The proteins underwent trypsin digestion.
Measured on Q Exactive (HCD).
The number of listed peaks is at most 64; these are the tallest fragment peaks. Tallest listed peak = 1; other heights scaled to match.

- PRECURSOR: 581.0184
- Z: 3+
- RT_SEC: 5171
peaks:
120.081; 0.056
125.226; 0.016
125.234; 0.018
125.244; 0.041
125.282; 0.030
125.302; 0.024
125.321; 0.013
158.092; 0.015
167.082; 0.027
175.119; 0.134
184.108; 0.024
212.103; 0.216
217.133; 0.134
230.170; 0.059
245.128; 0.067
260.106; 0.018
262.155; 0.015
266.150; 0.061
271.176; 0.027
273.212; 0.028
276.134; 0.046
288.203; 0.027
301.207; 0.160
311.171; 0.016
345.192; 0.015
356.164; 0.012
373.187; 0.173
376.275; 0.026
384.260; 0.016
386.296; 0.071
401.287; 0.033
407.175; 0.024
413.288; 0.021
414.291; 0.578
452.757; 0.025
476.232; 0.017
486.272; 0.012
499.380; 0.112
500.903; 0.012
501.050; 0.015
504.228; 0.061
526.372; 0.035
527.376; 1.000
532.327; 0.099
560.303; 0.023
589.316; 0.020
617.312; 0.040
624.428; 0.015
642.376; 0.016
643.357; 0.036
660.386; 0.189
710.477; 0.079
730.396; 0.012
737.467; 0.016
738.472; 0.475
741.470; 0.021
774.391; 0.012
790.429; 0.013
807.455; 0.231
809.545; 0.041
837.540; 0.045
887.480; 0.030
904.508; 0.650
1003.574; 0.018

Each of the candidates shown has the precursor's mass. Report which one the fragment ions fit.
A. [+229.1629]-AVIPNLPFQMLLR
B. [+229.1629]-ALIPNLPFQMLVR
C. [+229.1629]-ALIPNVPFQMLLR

Option C, [+229.1629]-ALIPNVPFQMLLR. Count of matched b and y ions: 10 for A, 7 for B and 15 for C.

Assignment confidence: confident
Interpreted peaks: 120.081 -> F immonium; 158.092 -> y1-NH3; 175.119 -> y1; 184.108 -> internal PN-CO; 212.103 -> internal PN; 217.133 -> internal PF-CO; 230.170 -> tag ion; 245.128 -> internal PF; 260.106 -> internal QM; 271.176 -> y2-NH3; 273.212 -> a1; 276.134 -> internal FQ; 288.203 -> y2; 301.207 -> b1; 311.171 -> internal PNV; 373.187 -> internal PFQ; 384.260 -> y3-NH3; 386.296 -> a2; 401.287 -> y3; 407.175 -> internal FQM; 414.291 -> b2; 452.757 -> y7++; 486.272 -> internal QMLL; 499.380 -> a3; 504.228 -> internal PFQM; 527.376 -> b3; 532.327 -> y4; 617.312 -> internal PFQML; 624.428 -> b4; 643.357 -> y5-NH3; 660.386 -> y5; 710.477 -> a5; 730.396 -> internal PFQMLL; 738.472 -> b5; 790.429 -> y6-NH3; 807.455 -> y6; 809.545 -> a6; 837.540 -> b6; 887.480 -> y7-NH3; 904.508 -> y7; 1003.574 -> y8